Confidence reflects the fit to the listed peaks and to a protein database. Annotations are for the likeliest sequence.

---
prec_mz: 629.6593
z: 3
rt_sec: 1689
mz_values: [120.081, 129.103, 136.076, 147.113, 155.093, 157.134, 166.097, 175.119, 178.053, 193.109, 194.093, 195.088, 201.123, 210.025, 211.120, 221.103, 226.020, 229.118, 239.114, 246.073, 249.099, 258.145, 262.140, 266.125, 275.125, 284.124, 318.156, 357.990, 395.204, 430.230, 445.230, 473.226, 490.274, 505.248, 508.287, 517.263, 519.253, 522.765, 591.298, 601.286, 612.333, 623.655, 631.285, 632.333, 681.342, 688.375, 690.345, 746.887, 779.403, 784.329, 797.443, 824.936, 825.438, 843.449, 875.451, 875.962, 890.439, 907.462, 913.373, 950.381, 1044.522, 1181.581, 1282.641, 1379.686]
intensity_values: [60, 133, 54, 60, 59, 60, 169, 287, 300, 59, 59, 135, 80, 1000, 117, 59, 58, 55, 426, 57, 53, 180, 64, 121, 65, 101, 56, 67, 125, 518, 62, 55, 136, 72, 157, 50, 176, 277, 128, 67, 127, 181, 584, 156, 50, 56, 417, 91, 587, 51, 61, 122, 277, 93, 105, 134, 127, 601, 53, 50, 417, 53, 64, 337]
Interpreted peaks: 175.12 y_1 +R, 519.25 y_4 +TNE, 632.33 y_5 +I, 779.40 y_6 +F, 907.46 y_7 +Q, 1044.52 y_8 +H, 522.77 y_8^2, 1181.58 y_9 +H, 591.30 y_9^2, 1282.64 y_10 +T, 1379.69 y_11 +P, 690.35 y_11^2, 746.89 y_12^2 +I, 824.94 y_14^2 +GV, 875.45 y_15^2 +T, 239.11 b_2 +HT, 395.20 b_4 +GV, 508.29 b_5 +I, 843.45 b_8 +PTH, 890.44 y_7-NH3, 445.23 y_7-H2O^2, 681.34 y_11-H2O^2, 221.10 b_2-H2O, 490.27 b_5-H2O, 688.38 b_7-H2O, 825.44 b_8-H2O, 211.12 a_2, 623.66 precursor-H2O^3, 258.15 int(TGV), 266.13 int(HQ), 275.13 int(HH), 473.23 int(PTHH), 601.29 int(PTHHQ), 120.08 Imm-F
Peptide matches:
#1 HTGVIPTHHQFITNER	very strong
Formula: C83H127N27O24; Precursor mass error: +0.7 ppm; Bonds covered: 12 of 15; Source protein: Sorbin and SH3 domain-containing protein 1 (SORBS1, Q9BX66); Organism: Homo sapiens; Observed mass: 1885.956 Da; Order not fixed by the main ion series: G3-V4, T13-E15

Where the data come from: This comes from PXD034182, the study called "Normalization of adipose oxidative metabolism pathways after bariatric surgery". The sample material stems from Homo sapiens. The sample: material: subcutaneous abdominal adipose tissue; clinical group: morbid obesity; time: baseline (at surgery). The peptides result from digestion with trypsin. The spectra come from Q Exactive HF, and fragmentation was by HCD.